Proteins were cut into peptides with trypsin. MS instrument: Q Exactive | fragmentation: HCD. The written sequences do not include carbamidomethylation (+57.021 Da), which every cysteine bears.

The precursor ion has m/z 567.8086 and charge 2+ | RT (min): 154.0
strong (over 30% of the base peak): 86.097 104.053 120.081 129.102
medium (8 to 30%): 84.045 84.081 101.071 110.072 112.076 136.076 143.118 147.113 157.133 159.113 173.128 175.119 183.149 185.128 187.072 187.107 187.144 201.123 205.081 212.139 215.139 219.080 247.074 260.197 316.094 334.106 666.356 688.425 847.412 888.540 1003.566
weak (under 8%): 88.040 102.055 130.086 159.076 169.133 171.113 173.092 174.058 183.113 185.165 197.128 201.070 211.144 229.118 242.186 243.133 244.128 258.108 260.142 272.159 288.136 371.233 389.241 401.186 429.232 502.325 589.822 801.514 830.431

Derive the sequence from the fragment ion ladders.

For the precursor at m/z 567.8086 in charge state 2+, the neutral mass is 1133.603 Da.

y ladder as read from the C-terminus, with water plus a proton (19.018) as the base:
y1 147.113: +128.095 = K
y2 260.197: +113.084 = L/I
y3 389.241: +129.044 = E
y4 502.325: +113.084 = L/I
y6 688.425: +186.100 = possibly S + V (order not shown)
y7 801.514: +113.089 = L/I
y8 888.540: +87.026 = S
y9 1003.566: +115.026 = D
From the final y ion to the whole peptide (MH+): 131.04 = M

b-ion ladder, read starting at the N-terminus, from a single proton (1.007):
b2 247.074: +246.067 = possibly D + M (order not shown)
b3 334.106: +87.032 = S

That gives MDSL[gap 186.100]LELK; these steps do not settle the rest. Mass does not tell L from I, so L stands for either.

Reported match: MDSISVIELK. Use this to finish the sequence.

The gap of 186.100 is SV, calculated 186.100.
Peptide mass: 1133.600 Da (calculated).

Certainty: high, 99%
Ion assignments:
L/I immonium 86.10
y1-H2O 129.10
M immonium 104.05
y6 688.43
b2 247.07
y8 888.54
K-NH3 immonium 84.08
b3 334.11
y9 1003.57
a2 219.08
y1 147.11
E-H2O immonium 84.05
y2 260.20
b3-H2O 316.09
y2-H2O 242.19
y4 502.33
E immonium 102.06
y3 389.24
y7 801.51
y1-NH3 130.09
internal SVIE 429.23
D immonium 88.04
y3-H2O 371.23